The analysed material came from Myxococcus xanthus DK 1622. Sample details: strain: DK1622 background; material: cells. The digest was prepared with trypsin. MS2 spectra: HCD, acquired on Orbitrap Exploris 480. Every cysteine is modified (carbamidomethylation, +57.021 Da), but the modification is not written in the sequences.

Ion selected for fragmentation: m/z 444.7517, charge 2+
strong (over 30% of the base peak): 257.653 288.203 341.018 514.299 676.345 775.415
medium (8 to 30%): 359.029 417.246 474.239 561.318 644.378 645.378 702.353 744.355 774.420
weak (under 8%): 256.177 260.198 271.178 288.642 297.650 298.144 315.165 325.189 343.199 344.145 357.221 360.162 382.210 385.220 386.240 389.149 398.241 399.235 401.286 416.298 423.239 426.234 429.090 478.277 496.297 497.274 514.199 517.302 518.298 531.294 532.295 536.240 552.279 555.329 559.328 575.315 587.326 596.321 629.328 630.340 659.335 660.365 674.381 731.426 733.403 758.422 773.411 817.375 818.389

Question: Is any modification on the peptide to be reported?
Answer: No, none.

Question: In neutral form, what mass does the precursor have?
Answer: The value is 887.489 Da, the product of (m/z − 1.00728) and 2.

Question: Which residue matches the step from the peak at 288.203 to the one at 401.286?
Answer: The residue matching the gap of 113.083 is leucine or isoleucine (L/I), residue mass 113.084.

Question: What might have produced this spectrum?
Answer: IVDCILR
Confidence: very high, 99%
Other candidates: n/a

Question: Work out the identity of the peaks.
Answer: 288.203 y2, 401.286 y3, 561.318 y4, 676.345 y5, 775.415 y6, 271.178 y2-NH3, 389.149 internal DCI
Likely co-fragmented peptide: VRELGVYCEIHRPDLPAEDIRK/6 at m/z 445.07, with 256.177 b2, 385.220 b3, 416.298 y3, 555.329 b5, 660.365 y5